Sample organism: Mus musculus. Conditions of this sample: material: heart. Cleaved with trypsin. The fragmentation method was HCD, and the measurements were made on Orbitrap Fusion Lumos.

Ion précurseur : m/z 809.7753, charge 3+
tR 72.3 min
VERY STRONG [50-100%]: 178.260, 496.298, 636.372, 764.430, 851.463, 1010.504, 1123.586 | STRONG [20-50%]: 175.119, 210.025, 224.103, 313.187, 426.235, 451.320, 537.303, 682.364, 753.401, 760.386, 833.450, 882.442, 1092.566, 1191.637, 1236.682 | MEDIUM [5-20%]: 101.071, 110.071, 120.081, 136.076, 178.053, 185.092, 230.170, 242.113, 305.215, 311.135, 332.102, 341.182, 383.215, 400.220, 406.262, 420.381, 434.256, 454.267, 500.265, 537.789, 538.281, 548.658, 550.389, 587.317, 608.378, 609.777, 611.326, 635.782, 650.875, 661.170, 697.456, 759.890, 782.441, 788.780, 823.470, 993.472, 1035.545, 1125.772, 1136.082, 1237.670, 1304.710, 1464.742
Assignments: 101.071 = imm Q | 110.071 = imm H | 175.119 = y(1) | 185.092 = internal SP | 224.103 = internal PSG-18 | 242.113 = internal PSG | 305.215 = intact tag | 341.182 = internal PSGV | 383.215 = y(3) | 406.262 = b(1) | 454.267 = internal PSGVI | 496.298 = y(4) | 537.303 = b(2) | 608.378 = a(3) | 611.326 = y(5) | 636.372 = b(3) | 682.364 = y(6) | 753.401 = y(7) | 764.430 = b(4) | 823.470 = a(5) | 833.450 = b(5)-18 | 851.463 = b(5) | 882.442 = y(8) | 993.472 = y(9)-17 | 1010.504 = y(9) | 1035.545 = b(7) | 1092.566 = b(8) | 1123.586 = y(10) | 1191.637 = b(9) | 1304.710 = b(10)
Potential peptides:
1. [TMTpro]-TMVQSPSGVILQEAADIHAR	99%
Modifications: a TMTpro tag on the N-terminus
Elemental formula: C98[13C]7H176N28[15N]2O33S
Calculated mass: 2426.2912 Da
Error: +5.3 ppm
Matched intensity: 60%
Protein: Desmoplakin (Dsp, E9Q557)
Position in protein: 995-1014
Measured neutral mass: 2426.304 Da
Residues whose order the peaks leave open: P6-S7, H18-A19